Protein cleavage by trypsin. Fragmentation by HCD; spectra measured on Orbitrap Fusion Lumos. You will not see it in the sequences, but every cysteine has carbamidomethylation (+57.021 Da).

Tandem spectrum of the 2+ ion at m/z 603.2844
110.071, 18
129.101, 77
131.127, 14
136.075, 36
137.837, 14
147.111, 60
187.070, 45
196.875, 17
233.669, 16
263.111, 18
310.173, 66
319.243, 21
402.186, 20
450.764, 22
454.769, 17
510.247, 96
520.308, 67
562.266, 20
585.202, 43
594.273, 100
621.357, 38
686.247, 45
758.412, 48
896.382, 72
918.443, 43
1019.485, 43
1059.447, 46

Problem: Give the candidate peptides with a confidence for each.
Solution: GETCHTPLYK [almost certain]

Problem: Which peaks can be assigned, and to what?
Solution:
- 594.273: parent-H2O++
- 510.247: y8++
- 129.101: y1-H2O
- 896.382: b8
- 520.308: y4
- 310.173: y2
- 147.111: y1
- 758.412: y6
- 1059.447: b9
- 686.247: b6
- 187.070: b2
- 918.443: y7
- 585.202: b5
- 1019.485: y8
- 621.357: y5
- 136.075: Y immonium
- 110.071: H immonium

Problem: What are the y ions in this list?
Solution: y1, y2, y4, y5, y6, y7 and y8.

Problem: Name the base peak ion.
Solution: Ion parent-H2O++ is the peak at m/z 594.273: the whole peptide after loss of water.